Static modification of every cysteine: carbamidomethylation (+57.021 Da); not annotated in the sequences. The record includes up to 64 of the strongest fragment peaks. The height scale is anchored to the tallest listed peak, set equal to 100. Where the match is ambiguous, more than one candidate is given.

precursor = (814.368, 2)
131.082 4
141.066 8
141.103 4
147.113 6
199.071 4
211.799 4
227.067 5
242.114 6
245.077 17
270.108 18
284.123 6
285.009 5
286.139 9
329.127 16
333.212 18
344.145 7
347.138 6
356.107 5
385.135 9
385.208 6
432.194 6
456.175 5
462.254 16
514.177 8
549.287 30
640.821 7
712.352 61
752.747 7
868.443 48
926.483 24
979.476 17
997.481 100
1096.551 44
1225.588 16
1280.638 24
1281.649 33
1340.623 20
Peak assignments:
131.08 a2
141.07 b2-H2O
147.11 y1
227.07 ED-H2O internal
245.08 ED internal
270.11 b3-H2O
286.14 EK[Formyl] internal
333.21 y3
344.15 DEV internal
385.14 b4-H2O
385.21 VEK[Formyl] internal
462.25 y4
514.18 b5-H2O
549.29 y5
712.35 y6
868.44 y7
979.48 y8-H2O
997.48 y8
1096.55 y9
1225.59 y10
1340.62 y11
Rank 1: GTEDEVEK[Formyl]YSESVK 90%
Modified residues: formylation on K8 | Chemical formula: C68H106N16O30 | Theoretical neutral mass: 1626.7261 Da | Share of listed intensity explained: 74% | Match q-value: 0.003 | Protein: Tropomyosin beta chain (Tpm2, P58774) | Protein's organism: Mus musculus | Neutral mass: 1626.721 Da | Order taken from the database: G1-E3, S12-V13

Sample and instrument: The analysed material came from Mus musculus. Recorded for this sample: material: soleus muscle fiber sarcoplasm, laser-microdissected; extract: tryptic digest. Proteins were proteolysed with trypsin. The mass spectrometer used for acquisition was Q Exactive.